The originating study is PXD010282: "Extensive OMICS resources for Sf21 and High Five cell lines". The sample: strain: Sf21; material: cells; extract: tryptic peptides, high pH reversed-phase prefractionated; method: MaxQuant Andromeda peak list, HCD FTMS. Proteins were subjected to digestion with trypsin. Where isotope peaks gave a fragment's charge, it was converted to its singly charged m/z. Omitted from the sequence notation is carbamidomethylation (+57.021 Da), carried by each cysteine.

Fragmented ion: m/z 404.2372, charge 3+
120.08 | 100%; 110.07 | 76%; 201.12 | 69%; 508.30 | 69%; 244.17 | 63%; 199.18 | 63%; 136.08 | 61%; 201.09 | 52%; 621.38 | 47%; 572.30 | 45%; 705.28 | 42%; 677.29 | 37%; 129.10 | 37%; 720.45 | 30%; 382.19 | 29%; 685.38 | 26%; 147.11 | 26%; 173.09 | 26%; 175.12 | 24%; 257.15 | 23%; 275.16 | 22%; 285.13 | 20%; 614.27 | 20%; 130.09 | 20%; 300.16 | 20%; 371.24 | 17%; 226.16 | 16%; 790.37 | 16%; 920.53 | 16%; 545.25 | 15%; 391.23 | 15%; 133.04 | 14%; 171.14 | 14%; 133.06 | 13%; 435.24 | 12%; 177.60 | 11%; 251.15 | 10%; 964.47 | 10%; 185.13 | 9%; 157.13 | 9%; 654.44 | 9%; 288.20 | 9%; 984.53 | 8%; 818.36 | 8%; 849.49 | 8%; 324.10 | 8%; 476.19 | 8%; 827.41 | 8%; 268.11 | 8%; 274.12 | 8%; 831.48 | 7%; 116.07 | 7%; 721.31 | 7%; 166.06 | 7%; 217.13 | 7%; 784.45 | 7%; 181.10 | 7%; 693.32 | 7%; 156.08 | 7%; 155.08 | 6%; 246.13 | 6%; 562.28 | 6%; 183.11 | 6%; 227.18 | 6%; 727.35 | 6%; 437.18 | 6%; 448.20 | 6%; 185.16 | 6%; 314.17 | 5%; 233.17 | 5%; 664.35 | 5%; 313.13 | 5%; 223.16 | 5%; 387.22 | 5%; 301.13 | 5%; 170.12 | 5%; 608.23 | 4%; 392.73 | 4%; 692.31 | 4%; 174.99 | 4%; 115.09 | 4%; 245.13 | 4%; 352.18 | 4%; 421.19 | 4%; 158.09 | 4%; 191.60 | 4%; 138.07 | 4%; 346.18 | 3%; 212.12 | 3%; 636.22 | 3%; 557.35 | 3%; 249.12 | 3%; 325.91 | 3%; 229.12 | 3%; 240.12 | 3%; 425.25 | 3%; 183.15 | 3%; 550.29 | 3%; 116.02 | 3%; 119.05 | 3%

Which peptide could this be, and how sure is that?
LIAEVLHIM(+15.99)R [99%]

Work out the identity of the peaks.
175.12 = y1; 435.24 = y3; 572.30 = y4; 685.38 = y5; 784.45 = y6; 392.73 = y6++; 984.53 = y8; 227.18 = b2; 158.09 = y1-NH3; 371.24 = y3-CH4SO; 508.30 = y4-CH4SO; 621.38 = y5-CH4SO; 720.45 = y6-CH4SO; 849.49 = y7-CH4SO; 920.53 = y8-CH4SO; 199.18 = a2; 110.07 = imm. H

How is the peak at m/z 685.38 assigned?
m/z 685.38: y5, the last 5 residues (LHIMR), charge 1+.

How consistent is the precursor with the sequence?
Theoretical m/z = 404.2374, thus error = -0.5 ppm.

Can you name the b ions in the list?
b2.